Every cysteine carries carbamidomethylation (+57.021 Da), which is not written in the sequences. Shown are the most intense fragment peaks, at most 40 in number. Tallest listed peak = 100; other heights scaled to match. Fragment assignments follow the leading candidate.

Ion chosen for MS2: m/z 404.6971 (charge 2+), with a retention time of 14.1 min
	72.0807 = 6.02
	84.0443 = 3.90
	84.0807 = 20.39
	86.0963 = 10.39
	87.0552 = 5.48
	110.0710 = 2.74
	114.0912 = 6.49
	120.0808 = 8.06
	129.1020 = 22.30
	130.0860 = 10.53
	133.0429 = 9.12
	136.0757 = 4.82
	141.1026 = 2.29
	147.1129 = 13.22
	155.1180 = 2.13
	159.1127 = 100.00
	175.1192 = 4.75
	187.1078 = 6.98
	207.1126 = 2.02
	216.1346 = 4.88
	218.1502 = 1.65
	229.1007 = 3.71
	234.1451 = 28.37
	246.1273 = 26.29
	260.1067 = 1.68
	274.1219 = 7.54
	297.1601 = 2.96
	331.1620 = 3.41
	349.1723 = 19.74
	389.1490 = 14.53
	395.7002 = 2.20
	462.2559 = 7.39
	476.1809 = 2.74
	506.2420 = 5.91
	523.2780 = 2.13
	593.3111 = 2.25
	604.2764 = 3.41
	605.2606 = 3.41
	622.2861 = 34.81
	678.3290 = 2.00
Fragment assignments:
mz,ion
72.0807,Imm-V
84.0807,Imm-K-NH3
86.0963,Imm-L/I
129.1020,y1-H2O
130.0860,y1-NH3
133.0429,Imm-C(cam)
147.1129,y1
159.1127,a2
187.1078,b2
216.1346,y2-H2O
234.1451,y2
246.1273,CI-CO internal
260.1067,VC internal
274.1219,CI internal
331.1620,y3-H2O
349.1723,y3
389.1490,CID internal
462.2559,y4
476.1809,CIDS internal
604.2764,y5-H2O
605.2606,y5-NH3
622.2861,y5
First choice: SVCIDSK (confidence 99%)
Molecular formula: C32H57N9O13S; Calculated monoisotopic mass: 807.3797 Da; Share of listed intensity explained: 85%; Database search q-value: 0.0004; From protein: Fructokinase-like 2 (KIW84_023860, A0A9D4YIK8); Protein positions: 306-312

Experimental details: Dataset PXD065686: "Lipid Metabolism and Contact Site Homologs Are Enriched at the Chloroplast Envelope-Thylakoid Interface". Species sampled: Lathyrus oleraceus. The sample: material: chloroplast membrane fraction; extract: sucrose gradient membrane fraction, in-gel tryptic digest. The protease used was trypsin. MS used: Orbitrap Eclipse.